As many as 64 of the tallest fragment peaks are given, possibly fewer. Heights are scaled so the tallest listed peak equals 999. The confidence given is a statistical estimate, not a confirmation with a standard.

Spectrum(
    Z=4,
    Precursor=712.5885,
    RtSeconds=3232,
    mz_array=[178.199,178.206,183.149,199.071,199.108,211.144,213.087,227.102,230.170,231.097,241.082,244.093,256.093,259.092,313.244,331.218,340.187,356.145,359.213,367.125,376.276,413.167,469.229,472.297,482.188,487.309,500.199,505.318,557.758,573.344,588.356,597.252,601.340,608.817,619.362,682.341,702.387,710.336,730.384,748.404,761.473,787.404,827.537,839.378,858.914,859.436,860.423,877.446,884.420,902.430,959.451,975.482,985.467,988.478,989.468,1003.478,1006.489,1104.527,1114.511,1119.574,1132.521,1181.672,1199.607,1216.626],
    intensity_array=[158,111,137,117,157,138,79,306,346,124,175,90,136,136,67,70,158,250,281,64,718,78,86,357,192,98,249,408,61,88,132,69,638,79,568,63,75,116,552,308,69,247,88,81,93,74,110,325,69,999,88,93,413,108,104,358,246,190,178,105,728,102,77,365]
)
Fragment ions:
376.276  y1 +K(tmt)
505.318  y2 +E
619.362  y3 +N
748.404  y4 +E
877.446  y5 +E
1006.489  y6 +E
1119.574  y7 +L
1216.626  y8 +P
608.817  y8++
359.213  b1 +(tmt)-E
472.297  b2 +I
601.340  b3 +E
730.384  b4 +E
787.404  b5 +G
902.430  b6 +D
1003.478  b7 +T
1132.521  b8 +E
487.309  y2-H2O
859.436  y5-H2O
860.423  y5-NH3
988.478  y6-H2O
989.468  y6-NH3
1199.607  y8-NH3
884.420  b6-H2O
985.467  b7-H2O
1114.511  b8-H2O
331.218  a1
573.344  a3
702.387  a4
975.482  a7
1104.527  a8
183.149  PL-CO internal
199.108  EP-CO internal
211.144  PL internal
213.087  TE-H2O internal
227.102  EP internal
231.097  TE internal
241.082  EE-H2O internal
244.093  EN internal
259.092  EE internal
340.187  PLE internal
356.145  EPE internal
413.167  PEEG internal
469.229  PLEE internal
500.199  PEEGS internal
597.252  PEEGSP internal
230.170  cleaved tag
Best hit: (tmt)-EIEEGDTEPEEGSPLEEENEK(tmt) - 99%
Modifications: a TMT 6/10/11-plex tag on the N-terminus and a TMT 6/10/11-plex tag on K21
Elemental formula: C113[13C]8H189N25[15N]2O51
Calculated monoisotopic mass: 2846.3235 Da
Error: +0.5 ppm
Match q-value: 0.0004
Precursor neutral mass: 2846.325 Da
Residues whose order the peaks leave open: P9-S13

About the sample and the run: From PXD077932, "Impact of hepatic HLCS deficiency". Species: Mus musculus. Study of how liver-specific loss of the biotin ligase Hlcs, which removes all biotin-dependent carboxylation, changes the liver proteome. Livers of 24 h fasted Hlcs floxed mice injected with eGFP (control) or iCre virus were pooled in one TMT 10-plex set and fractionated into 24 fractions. Recorded for this sample: run type: fraction series; material: liver; genotype: Hlcs floxed; time: 24 h fasted; tmt mix: eGFP-injected control and iCre-injected Hlcs liver knockout; fraction: 21. The sample was digested using trypsin. Setup: Orbitrap Fusion Lumos, HCD.